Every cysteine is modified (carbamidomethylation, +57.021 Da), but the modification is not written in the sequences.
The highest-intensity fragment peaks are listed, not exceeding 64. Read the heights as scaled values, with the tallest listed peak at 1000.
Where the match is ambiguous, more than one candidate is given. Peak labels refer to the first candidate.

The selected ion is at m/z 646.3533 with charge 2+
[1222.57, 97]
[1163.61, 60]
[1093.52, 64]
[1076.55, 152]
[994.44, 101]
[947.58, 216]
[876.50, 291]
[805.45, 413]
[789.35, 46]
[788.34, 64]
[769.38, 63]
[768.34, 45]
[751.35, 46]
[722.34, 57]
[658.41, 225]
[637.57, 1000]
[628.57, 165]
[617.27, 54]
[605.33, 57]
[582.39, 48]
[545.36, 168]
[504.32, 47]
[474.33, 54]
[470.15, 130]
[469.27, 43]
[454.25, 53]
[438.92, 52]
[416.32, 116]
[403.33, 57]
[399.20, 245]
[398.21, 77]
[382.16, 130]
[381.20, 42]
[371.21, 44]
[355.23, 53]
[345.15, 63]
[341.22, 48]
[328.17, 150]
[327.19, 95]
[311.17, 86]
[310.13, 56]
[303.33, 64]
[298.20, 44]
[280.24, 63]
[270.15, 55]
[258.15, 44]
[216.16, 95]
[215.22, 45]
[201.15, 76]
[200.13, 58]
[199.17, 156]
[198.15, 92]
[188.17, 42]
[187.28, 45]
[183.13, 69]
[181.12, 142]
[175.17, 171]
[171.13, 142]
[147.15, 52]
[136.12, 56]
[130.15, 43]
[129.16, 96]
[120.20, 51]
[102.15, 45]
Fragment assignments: 175.17 [y1] | 303.33 [y2] | 416.32 [y3] | 545.36 [y4] | 658.41 [y5] | 805.45 [y6] | 403.33 [y6 2+] | 876.50 [y7] | 438.92 [y7 2+] | 947.58 [y8] | 474.33 [y8 2+] | 1076.55 [y9] | 1163.61 [y10] | 582.39 [y10 2+] | 216.16 [b2] | 345.15 [b3] | 198.15 [b2-H2O] | 199.17 [b2-NH3] | 327.19 [b3-H2O] | 328.17 [b3-NH3] | 398.21 [b4-H2O] | 399.20 [b4-NH3] | 469.27 [b5-H2O] | 470.15 [b5-NH3] | 617.27 [b6-NH3] | 637.57 [precursor-H2O 2+] | 120.20 [immonium F]
Sequence: QSEAAFLEIKR - 99%
Precursor error: -0.9 ppm; Explained intensity: 64%; Precursor neutral mass: 1290.692 Da; Order not fixed by the main ion series: none

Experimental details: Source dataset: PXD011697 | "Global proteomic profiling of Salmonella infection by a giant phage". The sample derives from Salmonella phage SPN3US. Sample conditions: material: cells; medium: M9CA medium with glucose. Digestion was done with trypsin. MS instrument: Orbitrap Fusion Lumos. Fragment masses are of low resolution, good to about 0.5 m/z.